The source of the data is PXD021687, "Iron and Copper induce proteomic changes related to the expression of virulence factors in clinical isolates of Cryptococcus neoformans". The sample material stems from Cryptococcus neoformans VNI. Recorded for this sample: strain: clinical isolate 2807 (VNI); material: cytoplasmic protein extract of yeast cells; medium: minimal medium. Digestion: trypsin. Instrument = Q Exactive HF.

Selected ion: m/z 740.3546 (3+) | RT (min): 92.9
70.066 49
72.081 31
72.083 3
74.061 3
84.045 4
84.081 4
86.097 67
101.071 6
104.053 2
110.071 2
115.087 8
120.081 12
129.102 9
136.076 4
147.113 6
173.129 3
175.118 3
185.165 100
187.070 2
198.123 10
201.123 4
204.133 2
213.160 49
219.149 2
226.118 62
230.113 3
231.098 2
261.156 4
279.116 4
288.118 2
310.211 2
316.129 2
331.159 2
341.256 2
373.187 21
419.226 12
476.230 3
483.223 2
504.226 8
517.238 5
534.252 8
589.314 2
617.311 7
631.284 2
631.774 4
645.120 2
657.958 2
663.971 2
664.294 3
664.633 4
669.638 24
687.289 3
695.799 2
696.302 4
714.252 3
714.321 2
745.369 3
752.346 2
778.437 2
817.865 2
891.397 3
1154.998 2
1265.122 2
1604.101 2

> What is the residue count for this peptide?
21 residues.

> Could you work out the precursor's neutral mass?
2218.042 Da, the result of (m/z minus 1.00728) times 3.

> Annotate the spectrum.
147.113 -> y1 +K; 74.061 -> y1(2+); 204.133 -> y2 +G; 261.156 -> y3 +G; 419.226 -> y5 +GT; 534.252 -> y6 +N(deam); 517.238 -> y10(2+); 631.774 -> y13(2+) +GGD; 695.799 -> y14(2+) +Q; 752.346 -> y15(2+) +L; 817.865 -> y16(2+) +M; 891.397 -> y17(2+) +F; 669.638 -> y19(3+) +PQ; 213.160 -> b2 +VI; 310.211 -> b3 +P; 129.102 -> y1-H2O; 687.289 -> y14-NH3(2+); 185.165 -> a2; 198.123 -> internal PQ-CO; 226.118 -> internal PQ; 279.116 -> internal FM; 373.187 -> internal PQF; 504.226 -> internal PQFM; 617.311 -> internal PQFML; 745.369 -> internal PQFMLQ; 70.066 -> P immonium; 72.081 -> V immonium; 84.045 -> Q-NH3 immonium; 84.081 -> K-NH3 immonium; 86.097 -> L/I immonium; 101.071 -> Q immonium; 104.053 -> M immonium; 110.071 -> H immonium; 120.081 -> F immonium

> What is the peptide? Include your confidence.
{"VIPQFMLQGGDFTNHN(deam)GTGGK": "98%"}